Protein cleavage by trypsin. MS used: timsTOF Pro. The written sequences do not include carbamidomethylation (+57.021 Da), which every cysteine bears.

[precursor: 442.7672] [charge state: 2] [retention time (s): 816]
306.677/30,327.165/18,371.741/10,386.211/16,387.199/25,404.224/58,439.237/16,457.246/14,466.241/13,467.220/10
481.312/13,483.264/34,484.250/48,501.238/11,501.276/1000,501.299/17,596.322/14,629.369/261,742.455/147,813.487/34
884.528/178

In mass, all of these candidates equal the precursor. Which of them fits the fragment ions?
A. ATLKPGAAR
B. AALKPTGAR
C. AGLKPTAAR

Option: B; peptide: AALKPTGAR. Matching b and y ions: 1 for A, 6 for B and 1 for C.

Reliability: secure, 99%
What each peak is: 404.224: y4+, 501.276: y5+, 629.369: y6+, 742.455: y7+, 813.487: y8+, 481.312: b5+, 386.211: y4-H2O+, 387.199: y4-NH3+, 483.264: y5-H2O+, 484.250: y5-NH3+, 306.677: y6-NH3++, 884.528: parent+, 327.165: int. PTGA